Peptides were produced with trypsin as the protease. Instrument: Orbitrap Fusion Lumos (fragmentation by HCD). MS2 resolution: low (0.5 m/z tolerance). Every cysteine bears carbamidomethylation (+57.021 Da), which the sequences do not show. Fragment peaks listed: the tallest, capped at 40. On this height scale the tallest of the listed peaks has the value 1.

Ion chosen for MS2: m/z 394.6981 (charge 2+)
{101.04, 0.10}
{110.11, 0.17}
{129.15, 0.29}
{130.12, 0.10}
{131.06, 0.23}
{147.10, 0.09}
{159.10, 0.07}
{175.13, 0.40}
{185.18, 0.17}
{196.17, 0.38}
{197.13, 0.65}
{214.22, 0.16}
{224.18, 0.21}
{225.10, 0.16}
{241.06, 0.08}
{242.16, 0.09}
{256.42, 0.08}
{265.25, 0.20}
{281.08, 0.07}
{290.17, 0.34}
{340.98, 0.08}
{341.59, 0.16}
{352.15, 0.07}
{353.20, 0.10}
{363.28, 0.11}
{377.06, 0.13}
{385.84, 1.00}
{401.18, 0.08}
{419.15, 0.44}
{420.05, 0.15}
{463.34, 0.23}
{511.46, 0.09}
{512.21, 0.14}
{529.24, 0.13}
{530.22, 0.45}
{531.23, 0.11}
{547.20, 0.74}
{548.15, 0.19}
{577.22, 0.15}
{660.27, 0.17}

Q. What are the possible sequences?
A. QLAGEDR
Confidence: 99%

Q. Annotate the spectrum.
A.
m/z 101.04: a1
m/z 175.13: y1
m/z 224.18: b2-H2O
m/z 242.16: b2
m/z 290.17: y2
m/z 352.15: b4-H2O
m/z 353.20: b4-NH3
m/z 385.84: p-H2O^2+
m/z 401.18: y3-H2O
m/z 419.15: y3
m/z 420.05: y3 M+1
m/z 529.24: y5-H2O
m/z 530.22: y5-NH3
m/z 531.23: y5-NH3 M+1
m/z 547.20: y5
m/z 548.15: y5 M+1
m/z 660.27: y6

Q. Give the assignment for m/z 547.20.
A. Peak at m/z 547.20, assigned y5: the last 5 residues (AGEDR), charge 1+.

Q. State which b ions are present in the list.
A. b2.